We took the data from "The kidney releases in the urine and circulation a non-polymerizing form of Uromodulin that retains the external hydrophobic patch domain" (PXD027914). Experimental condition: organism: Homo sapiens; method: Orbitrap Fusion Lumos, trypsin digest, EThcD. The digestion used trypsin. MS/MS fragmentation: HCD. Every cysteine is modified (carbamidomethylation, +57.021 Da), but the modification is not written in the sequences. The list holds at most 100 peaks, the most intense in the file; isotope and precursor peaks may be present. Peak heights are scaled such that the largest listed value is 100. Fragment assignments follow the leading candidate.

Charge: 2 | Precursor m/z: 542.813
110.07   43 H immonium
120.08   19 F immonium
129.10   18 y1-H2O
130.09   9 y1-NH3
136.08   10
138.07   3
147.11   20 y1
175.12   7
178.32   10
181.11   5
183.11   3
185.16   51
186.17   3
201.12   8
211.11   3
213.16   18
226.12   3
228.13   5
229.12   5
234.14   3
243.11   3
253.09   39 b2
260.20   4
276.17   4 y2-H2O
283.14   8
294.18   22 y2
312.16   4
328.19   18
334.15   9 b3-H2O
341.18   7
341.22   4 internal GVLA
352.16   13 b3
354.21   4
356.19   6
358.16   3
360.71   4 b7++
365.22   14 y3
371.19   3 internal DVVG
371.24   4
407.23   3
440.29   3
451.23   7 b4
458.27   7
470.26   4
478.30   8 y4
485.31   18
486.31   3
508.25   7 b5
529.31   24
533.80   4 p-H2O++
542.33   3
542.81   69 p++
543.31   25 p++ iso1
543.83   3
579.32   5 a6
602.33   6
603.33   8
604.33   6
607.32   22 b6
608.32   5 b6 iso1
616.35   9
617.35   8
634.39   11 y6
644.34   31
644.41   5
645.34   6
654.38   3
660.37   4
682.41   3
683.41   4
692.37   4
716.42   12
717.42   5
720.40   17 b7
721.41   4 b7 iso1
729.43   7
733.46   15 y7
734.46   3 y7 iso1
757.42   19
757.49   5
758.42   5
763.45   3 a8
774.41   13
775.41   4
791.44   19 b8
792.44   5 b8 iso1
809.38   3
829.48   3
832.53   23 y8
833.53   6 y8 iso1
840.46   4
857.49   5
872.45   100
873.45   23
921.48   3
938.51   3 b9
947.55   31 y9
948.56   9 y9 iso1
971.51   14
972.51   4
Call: HDVVGVLAFK
Probability correct: 99%
Elemental formula: C51H81N13O13 | Monoisotopic mass: 1083.6077 Da | Backbone bonds with an ion: 9 of 9 | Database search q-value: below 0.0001 | Neutral mass: 1083.611 Da | Residues whose order the peaks leave open: none